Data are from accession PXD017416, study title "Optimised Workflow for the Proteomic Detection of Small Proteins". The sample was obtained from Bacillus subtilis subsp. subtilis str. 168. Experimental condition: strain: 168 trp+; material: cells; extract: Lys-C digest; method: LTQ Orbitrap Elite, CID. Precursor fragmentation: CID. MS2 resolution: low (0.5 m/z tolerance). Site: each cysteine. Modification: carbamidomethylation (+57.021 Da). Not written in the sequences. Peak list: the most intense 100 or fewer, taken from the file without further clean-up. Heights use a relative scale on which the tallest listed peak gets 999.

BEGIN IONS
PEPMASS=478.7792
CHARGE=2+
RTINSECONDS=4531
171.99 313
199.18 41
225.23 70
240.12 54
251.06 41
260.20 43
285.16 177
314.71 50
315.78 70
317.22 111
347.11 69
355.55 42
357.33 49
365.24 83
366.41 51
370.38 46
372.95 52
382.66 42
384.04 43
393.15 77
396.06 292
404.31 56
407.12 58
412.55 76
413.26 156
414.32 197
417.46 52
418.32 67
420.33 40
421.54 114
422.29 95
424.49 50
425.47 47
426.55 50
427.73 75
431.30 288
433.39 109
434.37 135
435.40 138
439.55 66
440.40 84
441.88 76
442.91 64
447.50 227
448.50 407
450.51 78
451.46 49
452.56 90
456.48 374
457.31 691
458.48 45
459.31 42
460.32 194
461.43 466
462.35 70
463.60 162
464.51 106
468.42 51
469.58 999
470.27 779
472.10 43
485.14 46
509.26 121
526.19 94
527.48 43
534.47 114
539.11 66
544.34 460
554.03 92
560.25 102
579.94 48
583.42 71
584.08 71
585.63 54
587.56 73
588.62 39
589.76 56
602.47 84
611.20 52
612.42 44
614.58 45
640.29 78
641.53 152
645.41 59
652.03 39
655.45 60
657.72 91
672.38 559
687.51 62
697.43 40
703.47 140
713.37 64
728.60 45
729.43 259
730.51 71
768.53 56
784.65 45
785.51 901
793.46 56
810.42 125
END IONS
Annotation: 469.58 p-H2O(2+), 785.51 y7, 672.38 y6, 544.34 y5, 171.99 b1, 431.30 y4, 285.16 b2, 413.26 b3, 810.42 b7, 509.26 b4-NH3, 317.22 y3, 640.29 b5, 793.46 b7-NH3, 260.20 y2, 697.43 b6
Top candidate: [Carbamyl]-QIQLNGLK (confidence 60%) / [Carbamyl]-QLQLNGLK (confidence 30%)
The sequence fits with Ile and with Leu.